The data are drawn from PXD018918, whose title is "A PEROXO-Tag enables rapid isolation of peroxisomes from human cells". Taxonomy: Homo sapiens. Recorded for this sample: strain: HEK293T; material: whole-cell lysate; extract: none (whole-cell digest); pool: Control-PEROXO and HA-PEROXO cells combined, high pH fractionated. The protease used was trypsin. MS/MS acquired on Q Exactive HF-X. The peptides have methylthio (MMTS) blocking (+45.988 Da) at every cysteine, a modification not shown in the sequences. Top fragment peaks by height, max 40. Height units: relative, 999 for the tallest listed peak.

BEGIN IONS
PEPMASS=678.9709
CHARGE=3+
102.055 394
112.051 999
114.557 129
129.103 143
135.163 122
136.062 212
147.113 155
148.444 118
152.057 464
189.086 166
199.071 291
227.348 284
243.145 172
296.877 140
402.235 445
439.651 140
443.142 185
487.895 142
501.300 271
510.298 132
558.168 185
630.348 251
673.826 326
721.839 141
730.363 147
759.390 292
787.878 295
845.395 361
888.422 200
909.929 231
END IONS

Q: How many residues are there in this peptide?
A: Length: 18 residues.

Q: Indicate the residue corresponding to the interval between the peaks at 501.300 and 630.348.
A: The interval measures 129.048 and matches glutamate (E), residue mass 129.043.

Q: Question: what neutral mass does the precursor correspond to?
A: Take the m/z, subtract 1.00728, multiply what remains by 3, and you get 2033.891 Da.

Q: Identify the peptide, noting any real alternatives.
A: ESEDDLNKESEEEVGPTK
Confidence: 0.99

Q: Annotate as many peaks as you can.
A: {"147.113": "y1", "402.235": "y4", "501.300": "y5", "630.348": "y6", "759.390": "y7", "888.422": "y8", "673.826": "y12^2+", "730.363": "y13^2+", "787.878": "y14^2+", "845.395": "y15^2+", "909.929": "y16^2+", "129.103": "y1-H2O", "199.071": "b2-H2O", "443.142": "b4-H2O", "558.168": "b5-H2O", "102.055": "a1", "189.086": "a2", "243.145": "internal NK"}

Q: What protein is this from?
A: 17S U2 SnRNP complex component HTATSF1 (HTATSF1, O43719), residues 520 to 537.

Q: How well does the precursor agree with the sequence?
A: Expected m/z 678.9710; deviation -0.2 ppm.